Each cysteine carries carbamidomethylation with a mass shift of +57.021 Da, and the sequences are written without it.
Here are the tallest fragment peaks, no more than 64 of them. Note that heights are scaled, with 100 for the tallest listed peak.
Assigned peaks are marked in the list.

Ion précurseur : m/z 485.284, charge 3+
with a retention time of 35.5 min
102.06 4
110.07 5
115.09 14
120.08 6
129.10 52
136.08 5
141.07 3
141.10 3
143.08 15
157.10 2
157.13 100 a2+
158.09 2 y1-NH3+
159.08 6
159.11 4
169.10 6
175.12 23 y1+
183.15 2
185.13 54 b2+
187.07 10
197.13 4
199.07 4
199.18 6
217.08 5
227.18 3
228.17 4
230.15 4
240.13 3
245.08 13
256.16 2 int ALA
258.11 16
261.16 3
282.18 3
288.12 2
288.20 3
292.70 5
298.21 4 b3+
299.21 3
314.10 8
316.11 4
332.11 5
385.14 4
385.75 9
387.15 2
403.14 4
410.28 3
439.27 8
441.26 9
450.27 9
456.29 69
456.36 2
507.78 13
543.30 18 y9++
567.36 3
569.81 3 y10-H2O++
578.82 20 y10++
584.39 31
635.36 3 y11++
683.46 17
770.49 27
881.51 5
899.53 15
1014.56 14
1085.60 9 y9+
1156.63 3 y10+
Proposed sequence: LALAQVDDLQLVR
ID confidence: 0.85
Alternatives: -
PTMs: none | Chemical formula: C64H112N18O20 | Monoisotopic mass: 1452.8300 Da | Share of listed intensity explained: 33% | Cleavages seen: 4 of 12 | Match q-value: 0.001 | Protein: Leucine rich repeat containing 56 (Lrrc56, A0ABK0LIS3) | Protein positions: 59-71 | Precursor neutral mass: 1452.830 Da | Residues the ladder does not order: L1-A2, Q5-V12

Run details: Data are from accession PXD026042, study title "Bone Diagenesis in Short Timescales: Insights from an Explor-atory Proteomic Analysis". This sample is of Rattus rattus origin. Experimental condition: material: limb bone; extract: acid-insoluble guanidine hydrochloride extract. Protease used: trypsin. The instrument used was Q Exactive HF.